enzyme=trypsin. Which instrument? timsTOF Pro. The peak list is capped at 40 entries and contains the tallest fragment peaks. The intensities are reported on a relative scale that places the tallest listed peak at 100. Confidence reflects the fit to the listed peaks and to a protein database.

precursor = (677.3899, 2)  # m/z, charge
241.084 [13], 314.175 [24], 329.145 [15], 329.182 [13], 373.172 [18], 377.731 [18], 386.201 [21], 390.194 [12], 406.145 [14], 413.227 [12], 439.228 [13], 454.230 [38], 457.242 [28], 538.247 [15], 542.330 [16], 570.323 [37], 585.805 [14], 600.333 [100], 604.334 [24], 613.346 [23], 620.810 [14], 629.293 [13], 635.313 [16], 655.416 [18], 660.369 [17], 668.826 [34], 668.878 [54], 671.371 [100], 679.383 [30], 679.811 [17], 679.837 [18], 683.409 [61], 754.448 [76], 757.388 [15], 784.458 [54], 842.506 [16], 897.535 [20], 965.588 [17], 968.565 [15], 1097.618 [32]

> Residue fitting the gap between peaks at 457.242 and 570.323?
Spacing 113.081 -> leucine or isoleucine (L/I), residue mass 113.084.

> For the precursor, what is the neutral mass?
It comes to 1352.765 Da, via (m/z − 1.00728) × 2.

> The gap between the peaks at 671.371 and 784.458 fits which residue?
A residue mass of 113.084, that of leucine or isoleucine (L/I), matches the observed gap of 113.087.

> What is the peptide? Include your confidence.
KQEALIAPIQDK
Conf.: confident

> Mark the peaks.
- 390.194: y3
- 600.333: y5
- 671.371: y6
- 784.458: y7
- 897.535: y8
- 968.565: y9
- 1097.618: y10
- 613.346: y11++
- 386.201: b3
- 457.242: b4
- 570.323: b5
- 683.409: b6
- 754.448: b7
- 377.731: b7++
- 604.334: b11++
- 373.172: y3-NH3
- 439.228: b4-H2O
- 542.330: a5
- 655.416: a6
- 668.878: precursor-NH3++
- 329.145: internal QEA
- 454.230: internal PIQD

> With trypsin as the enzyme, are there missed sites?
Missed cleavage count: 1; located after K1.